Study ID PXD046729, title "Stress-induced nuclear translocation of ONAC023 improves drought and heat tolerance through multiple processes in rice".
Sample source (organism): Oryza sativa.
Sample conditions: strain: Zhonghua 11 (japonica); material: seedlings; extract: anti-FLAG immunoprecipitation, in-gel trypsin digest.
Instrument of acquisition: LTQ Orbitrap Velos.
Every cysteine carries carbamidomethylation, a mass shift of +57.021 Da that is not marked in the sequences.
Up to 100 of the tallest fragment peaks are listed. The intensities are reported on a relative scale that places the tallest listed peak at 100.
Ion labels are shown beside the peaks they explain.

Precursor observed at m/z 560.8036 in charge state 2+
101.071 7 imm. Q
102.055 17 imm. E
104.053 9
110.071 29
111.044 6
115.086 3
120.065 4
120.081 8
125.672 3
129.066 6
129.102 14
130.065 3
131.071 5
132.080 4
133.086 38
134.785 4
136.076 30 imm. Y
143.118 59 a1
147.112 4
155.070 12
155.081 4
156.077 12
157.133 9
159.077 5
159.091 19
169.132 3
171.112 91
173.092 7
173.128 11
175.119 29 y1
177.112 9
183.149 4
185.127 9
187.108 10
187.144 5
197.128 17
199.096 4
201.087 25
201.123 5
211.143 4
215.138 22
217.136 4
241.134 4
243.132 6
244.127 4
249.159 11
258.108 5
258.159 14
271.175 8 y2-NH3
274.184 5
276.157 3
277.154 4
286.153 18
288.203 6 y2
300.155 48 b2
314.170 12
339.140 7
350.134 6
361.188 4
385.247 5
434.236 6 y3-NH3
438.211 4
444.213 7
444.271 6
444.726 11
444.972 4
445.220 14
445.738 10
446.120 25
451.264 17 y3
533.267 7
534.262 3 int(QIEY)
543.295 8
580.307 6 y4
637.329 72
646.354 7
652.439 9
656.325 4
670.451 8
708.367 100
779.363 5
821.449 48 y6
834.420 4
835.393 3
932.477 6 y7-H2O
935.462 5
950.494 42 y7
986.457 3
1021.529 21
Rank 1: K(ac)EQIEYLR
Assignment confidence: 95%
Formula: C50H81N13O16
Calculated monoisotopic mass: 1119.5924 Da
Precursor mass error: +0.2 ppm
Cleavages seen: 6 of 7
Observed mass: 1119.593 Da
Residues whose order the peaks leave open: Q3-I4